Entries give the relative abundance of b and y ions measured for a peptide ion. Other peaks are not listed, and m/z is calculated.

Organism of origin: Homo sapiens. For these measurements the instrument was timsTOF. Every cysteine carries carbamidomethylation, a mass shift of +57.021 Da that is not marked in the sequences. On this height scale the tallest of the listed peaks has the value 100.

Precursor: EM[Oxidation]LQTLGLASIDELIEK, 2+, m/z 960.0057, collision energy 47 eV
946.509: 100 = y8+
1401.784: 80 = y13+
973.502: 55 = b9+
631.366: 53 = y5+
619.276: 48 = b5+
502.324: 47 = y4+
859.477: 47 = y7+
1130.630: 46 = y10+
1060.534: 45 = b10+
390.169: 28 = b3+
732.360: 22 = b6+
1187.652: 14 = y11+

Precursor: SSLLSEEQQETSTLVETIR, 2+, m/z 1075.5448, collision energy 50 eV
488.271: 100 = b5+
518.293: 90 = y4+
288.155: 80 = b3+
831.493: 73 = y7+
1533.776: 66 = y13+
617.362: 48 = y5+
288.203: 45 = y2+
746.357: 45 = b7+
617.314: 43 = b6+
730.446: 42 = y6+
1131.516: 41 = b10+
401.239: 39 = b4+
389.251: 34 = y3+
1019.573: 32 = y9+
1148.616: 28 = y10+
1533.728: 27 = b14+
918.525: 15 = y8+

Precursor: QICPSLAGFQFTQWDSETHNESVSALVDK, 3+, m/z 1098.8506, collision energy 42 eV
699.349: 100 = b6+
632.361: 60 = y6+
402.181: 53 = b3+
818.462: 48 = y8+
1263.083: 45 = y22++
474.292: 42 = y4+
815.881: 41 = y15++
770.387: 38 = b7+
1234.572: 37 = y21++
1249.603: 35 = b11+
1299.654: 17 = y12+

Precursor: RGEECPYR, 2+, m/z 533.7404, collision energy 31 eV
435.235: 100 = y3+
892.362: 96 = b7+
595.266: 70 = y4+
724.308: 59 = y5+
910.372: 43 = y7+
632.246: 18 = b5+

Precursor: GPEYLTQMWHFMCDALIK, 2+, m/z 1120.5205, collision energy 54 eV
444.318: 100 = y4+
789.378: 59 = b7+
719.376: 56 = y6+
1106.498: 56 = b9+
1134.543: 49 = y9+
850.416: 37 = y7+
560.271: 34 = b5+
920.418: 23 = b8+
559.345: 19 = y5+
1579.722: 18 = y12+
997.485: 10 = y8+

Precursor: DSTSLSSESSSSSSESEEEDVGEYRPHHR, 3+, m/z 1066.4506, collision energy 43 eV
526.263: 100 = y8++
433.231: 93 = y6++
1304.045: 88 = y23++
1447.619: 61 = y26++
591.262: 59 = b6+
870.390: 59 = y14++
1347.561: 58 = y24++
762.353: 54 = y12++
504.230: 48 = b5+
575.797: 46 = y9++
391.146: 22 = b4+